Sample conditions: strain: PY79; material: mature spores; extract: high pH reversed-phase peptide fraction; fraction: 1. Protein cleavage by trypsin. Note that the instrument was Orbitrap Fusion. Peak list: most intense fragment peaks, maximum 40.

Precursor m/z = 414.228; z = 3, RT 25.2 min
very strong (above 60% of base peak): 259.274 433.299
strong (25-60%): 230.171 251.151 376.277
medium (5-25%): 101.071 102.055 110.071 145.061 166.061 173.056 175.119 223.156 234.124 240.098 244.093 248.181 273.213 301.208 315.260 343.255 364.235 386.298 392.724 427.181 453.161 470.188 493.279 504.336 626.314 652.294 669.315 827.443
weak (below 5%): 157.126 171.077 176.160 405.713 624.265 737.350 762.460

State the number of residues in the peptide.
The peptide is 9 residues long.

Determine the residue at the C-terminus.
K, that is, lysine.

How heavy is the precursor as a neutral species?
In daltons, 1239.662, from (m/z − 1.00728) × 3.

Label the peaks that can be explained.
376.277 (y1), 433.299 (y2), 504.336 (y3), 251.151 (b2), 364.235 (b3), 493.279 (b4), 737.350 (b6), 223.156 (a2), 244.093 (DAG internal), 102.055 (E immonium), 110.071 (H immonium), 230.171 (tag ion)

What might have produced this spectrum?
* LHLEEDAGK[TMT6plex], confident, 99%

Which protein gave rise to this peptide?
Aspartyl/glutamyl-tRNA(Asn/Gln) amidotransferase subunit B (gatB, O30509), residues 121 to 129.

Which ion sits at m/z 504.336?
m/z 504.336 represents y3, namely the last 3 residues (AGK), charge 1+.

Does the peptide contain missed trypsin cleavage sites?
It has none.

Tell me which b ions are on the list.
b2, b3, b4 and b6.